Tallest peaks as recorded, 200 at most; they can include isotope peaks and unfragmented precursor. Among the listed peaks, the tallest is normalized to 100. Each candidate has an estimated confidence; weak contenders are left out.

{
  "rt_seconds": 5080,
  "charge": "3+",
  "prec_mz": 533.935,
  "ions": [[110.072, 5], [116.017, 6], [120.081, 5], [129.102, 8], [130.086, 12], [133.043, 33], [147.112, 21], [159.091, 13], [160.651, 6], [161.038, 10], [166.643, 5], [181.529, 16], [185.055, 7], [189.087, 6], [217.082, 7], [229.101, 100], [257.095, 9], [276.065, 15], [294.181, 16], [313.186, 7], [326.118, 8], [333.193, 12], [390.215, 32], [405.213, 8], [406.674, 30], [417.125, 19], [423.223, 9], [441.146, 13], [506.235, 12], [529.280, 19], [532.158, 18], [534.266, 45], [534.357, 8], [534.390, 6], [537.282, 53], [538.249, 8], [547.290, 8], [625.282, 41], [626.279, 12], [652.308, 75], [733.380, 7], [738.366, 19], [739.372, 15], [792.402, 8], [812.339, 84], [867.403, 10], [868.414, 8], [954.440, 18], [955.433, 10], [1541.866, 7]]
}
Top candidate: QIASFVSEISDEFK
Assignment confidence: 0.99
Modifications: none | Molecular formula: C72H110N16O25 | Calculated monoisotopic mass: 1598.7828 Da | Intensity explained: 25% | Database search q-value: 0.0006
Assignments: 120.081 -> immonium F | 129.102 -> y1-H2O | 130.086 -> y1-NH3 | 147.112 -> y1 | 294.181 -> y2 | 313.186 -> b3 | 405.213 -> y3-H2O | 423.223 -> y3 | 529.280 -> b5-H2O | 538.249 -> y4 | 547.290 -> b5 | 625.282 -> y5 | 733.380 -> b7 | 738.366 -> y6 | 739.372 -> y6 iso1 | 867.403 -> y7 | 954.440 -> y8

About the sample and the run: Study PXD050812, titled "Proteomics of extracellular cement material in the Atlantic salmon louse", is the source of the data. The biological source of the sample is Lepeophtheirus salmonis. Sample conditions: material: cement (egg string material); time: adult female; extract: SDS-PAGE gel band at 100 kDa. Digestion protease: trypsin. Fragmentation: HCD; instrument: Orbitrap Eclipse.